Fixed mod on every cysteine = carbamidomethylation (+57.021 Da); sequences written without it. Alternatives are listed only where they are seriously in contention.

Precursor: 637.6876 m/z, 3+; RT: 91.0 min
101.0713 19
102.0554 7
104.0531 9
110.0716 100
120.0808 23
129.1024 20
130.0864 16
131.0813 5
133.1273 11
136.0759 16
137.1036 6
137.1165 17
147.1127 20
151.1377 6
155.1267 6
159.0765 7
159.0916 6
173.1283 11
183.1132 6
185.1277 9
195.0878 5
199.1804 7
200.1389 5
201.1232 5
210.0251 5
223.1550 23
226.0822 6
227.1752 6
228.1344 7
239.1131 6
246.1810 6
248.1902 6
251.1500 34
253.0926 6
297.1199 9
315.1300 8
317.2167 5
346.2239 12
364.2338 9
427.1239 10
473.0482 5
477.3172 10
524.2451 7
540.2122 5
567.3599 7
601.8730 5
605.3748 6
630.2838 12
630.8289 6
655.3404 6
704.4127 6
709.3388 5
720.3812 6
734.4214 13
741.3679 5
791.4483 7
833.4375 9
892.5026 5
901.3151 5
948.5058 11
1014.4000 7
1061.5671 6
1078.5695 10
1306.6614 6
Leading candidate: HLLIQEVDATSHHLAVK (99%)
Elemental formula: C85H139N25O25
Monoisotopic mass: 1910.0374 Da
Precursor mass error: +1.9 ppm
Bonds covered: 15 of 16
Source protein: A disintegrin and metalloproteinase with thrombospondin motifs 2 (ADAMTS2, O95450)
Protein positions: 750-766
Species: Homo sapiens
Residues the ladder does not order: H1-L2
Fragment ions:
m/z 147.11: y1
m/z 246.18: y2
m/z 317.22: y3
m/z 567.36: y5
m/z 704.41: y6
m/z 791.45: y7
m/z 892.50: y8
m/z 1078.57: y10
m/z 1306.66: y12
m/z 251.15: b2
m/z 364.23: b3
m/z 477.32: b4
m/z 605.37: b5
m/z 734.42: b6
m/z 948.51: b8
m/z 741.37: b13++
m/z 833.44: b15++
m/z 129.10: y1-H2O
m/z 130.09: y1-NH3
m/z 346.22: b3-H2O
m/z 223.16: a2
m/z 185.13: internal LA
m/z 199.18: internal LL-CO
m/z 227.18: internal LL
m/z 101.07: imm. Q
m/z 102.06: imm. E
m/z 110.07: imm. H

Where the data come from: Origin (species): Homo sapiens. Sample conditions: material: cultured cells; method: SILAC triplex (light, medium, heavy), Q Exactive HCD DDA; mixed cell types: embryonic stem cells, embryonic stem cell-derived MSC, bone marrow-derived MSC; extract: cytosolic protein fraction; fraction: 7. Protease: trypsin. Precursor fragmentation: HCD.